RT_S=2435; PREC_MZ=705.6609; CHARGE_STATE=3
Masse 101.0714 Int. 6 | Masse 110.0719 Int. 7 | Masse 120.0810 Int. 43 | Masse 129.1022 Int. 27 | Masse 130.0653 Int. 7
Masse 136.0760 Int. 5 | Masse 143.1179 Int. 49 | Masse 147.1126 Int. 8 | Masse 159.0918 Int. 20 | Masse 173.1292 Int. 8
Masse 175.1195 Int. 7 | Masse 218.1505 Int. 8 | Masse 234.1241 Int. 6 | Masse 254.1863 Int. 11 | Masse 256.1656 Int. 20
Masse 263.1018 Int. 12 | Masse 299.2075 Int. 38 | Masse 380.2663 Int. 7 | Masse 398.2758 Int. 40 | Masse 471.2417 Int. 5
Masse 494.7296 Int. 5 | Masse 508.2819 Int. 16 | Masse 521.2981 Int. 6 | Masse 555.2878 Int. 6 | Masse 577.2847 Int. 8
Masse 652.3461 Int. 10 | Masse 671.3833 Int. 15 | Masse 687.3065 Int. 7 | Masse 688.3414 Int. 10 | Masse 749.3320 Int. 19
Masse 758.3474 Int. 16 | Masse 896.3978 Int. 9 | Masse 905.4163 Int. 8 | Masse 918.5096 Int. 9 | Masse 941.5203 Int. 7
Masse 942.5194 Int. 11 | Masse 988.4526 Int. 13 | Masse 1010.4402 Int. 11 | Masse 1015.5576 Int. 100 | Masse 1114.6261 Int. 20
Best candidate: (+57.02)-LYHSEAFTVNFGDTEEAK
Confidence: toss-up
Runners-up: LYH(+57.02)SEAFTVNFGDTEEAK (long shot)
The doubt is over which residue is modified.
Measured neutral mass: 2113.961 Da
Identified fragments (top candidate): 110.0719 -> H immonium | 120.0810 -> F immonium | 129.1022 -> y1-H2O | 136.0760 -> Y immonium | 143.1179 -> a1 | 147.1126 -> y1 | 218.1505 -> y2 | 471.2417 -> b3 | 494.7296 -> b8-H2O^2 | 577.2847 -> y5 | 687.3065 -> b5 | 749.3320 -> y7 | 758.3474 -> b6 | 896.3978 -> y8 | 905.4163 -> b7 | 988.4526 -> b8-H2O | 1010.4402 -> y9

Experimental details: Proteins were digested with trypsin. The instrument in this experiment was Q Exactive HF-X.